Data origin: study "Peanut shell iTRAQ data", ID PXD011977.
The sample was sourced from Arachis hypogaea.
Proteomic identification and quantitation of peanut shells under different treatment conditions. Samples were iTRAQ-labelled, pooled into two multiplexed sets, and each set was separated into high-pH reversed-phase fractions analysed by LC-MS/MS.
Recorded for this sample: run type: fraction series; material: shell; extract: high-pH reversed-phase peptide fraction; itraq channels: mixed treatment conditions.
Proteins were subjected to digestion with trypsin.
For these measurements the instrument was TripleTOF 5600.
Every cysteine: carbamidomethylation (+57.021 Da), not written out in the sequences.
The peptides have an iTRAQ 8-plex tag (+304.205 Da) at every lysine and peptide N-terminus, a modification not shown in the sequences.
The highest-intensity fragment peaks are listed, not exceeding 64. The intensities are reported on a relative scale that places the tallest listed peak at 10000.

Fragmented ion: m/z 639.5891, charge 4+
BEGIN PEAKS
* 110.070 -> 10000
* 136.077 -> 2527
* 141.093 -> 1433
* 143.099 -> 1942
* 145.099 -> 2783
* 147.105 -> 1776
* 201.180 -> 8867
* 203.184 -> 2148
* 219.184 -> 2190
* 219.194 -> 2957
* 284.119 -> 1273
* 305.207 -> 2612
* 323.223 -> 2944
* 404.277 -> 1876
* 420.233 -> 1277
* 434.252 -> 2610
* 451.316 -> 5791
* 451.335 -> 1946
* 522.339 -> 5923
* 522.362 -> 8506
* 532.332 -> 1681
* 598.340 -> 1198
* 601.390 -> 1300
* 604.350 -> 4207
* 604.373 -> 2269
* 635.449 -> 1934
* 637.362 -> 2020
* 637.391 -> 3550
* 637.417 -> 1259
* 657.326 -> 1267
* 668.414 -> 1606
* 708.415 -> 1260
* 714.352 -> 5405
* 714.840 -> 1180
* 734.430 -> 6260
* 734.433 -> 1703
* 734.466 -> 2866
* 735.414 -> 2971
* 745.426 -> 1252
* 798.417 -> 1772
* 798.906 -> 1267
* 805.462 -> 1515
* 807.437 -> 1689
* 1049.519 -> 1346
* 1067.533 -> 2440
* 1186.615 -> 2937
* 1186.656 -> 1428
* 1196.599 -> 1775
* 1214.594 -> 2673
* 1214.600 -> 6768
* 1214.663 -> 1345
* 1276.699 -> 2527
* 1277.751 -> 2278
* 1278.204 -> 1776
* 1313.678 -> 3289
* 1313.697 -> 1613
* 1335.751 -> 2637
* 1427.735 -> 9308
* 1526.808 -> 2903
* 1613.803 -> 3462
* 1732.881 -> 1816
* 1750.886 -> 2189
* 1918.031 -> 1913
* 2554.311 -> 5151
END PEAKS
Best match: DREFAGSFVNVSHAPN[Deamidated]AK (very high)
Chemical formula: C99[13C]14H175N31[15N]2O34; Share of listed intensity explained: 43%; Neutral mass: 2554.327 Da; Order not shown by the fragments: R2-S7
Fragment assignments: immonium H at 110.070, b10 at 1427.735, y2 at 522.362, b8 at 1214.600, y1 at 451.316, b10 2+ at 714.352, y3 at 637.391, b12 at 1613.803, b9 at 1313.678, a8 at 1186.615, b11 at 1526.808, b7 at 1067.533, b13 at 1750.886, b13-H2O at 1732.881, b8-H2O at 1196.599, b12-H2O 2+ at 798.417, y4 at 734.433, y5 at 805.462, b7-H2O at 1049.519, b1 at 420.233, b12-NH3 2+ at 798.906